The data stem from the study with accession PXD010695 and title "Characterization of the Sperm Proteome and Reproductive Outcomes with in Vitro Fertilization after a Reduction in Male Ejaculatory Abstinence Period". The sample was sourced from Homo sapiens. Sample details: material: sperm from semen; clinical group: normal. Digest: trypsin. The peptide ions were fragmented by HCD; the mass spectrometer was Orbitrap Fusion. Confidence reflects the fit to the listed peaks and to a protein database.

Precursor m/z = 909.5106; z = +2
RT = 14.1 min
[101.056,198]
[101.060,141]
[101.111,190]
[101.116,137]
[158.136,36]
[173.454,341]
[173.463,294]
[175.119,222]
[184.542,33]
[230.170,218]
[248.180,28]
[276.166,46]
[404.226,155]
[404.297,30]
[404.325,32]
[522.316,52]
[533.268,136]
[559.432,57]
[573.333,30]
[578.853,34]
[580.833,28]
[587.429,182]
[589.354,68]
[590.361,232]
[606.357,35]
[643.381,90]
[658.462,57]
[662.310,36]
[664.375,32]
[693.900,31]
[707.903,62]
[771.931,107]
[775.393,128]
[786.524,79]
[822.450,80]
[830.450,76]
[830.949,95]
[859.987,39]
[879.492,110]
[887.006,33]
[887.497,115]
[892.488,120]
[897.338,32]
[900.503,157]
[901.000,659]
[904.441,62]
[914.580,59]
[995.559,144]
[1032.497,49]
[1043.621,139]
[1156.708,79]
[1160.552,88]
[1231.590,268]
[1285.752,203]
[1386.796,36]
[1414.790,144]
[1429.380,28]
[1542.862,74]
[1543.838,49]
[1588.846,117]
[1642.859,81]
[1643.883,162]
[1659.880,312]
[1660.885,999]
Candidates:
#1 [+229.1629]-K[+229.1629]AQQELEEQTR, 99%
Modified residues: a TMT 6/10/11-plex tag on the N-terminus and a TMT 6/10/11-plex tag on K1
Molecular formula: C71[13C]8H134N20[15N]2O26
Mass error: +1.0 ppm
Protein match: Moesin (MSN, P26038)
Location: 360-370
Precursor neutral mass: 1817.007 Da
Peaks accounted for:
* 175.119 = y1
* 276.166 = y2
* 404.226 = y3
* 533.268 = y4
* 662.310 = y5
* 775.393 = y6
* 904.441 = y7
* 1032.497 = y8
* 1160.552 = y9
* 1231.590 = y10
* 587.429 = b1
* 658.462 = b2
* 786.524 = b3
* 914.580 = b4
* 1043.621 = b5
* 522.316 = b5^2+
* 1156.708 = b6
* 578.853 = b6^2+
* 1285.752 = b7
* 643.381 = b7^2+
* 1414.790 = b8
* 707.903 = b8^2+
* 1542.862 = b9
* 771.931 = b9^2+
* 1643.883 = b10
* 822.450 = b10^2+
* 559.432 = a1
* 1386.796 = a8
* 900.503 = precursor-H2O^2+
* 901.000 = precursor-NH3^2+
* 230.170 = tag ion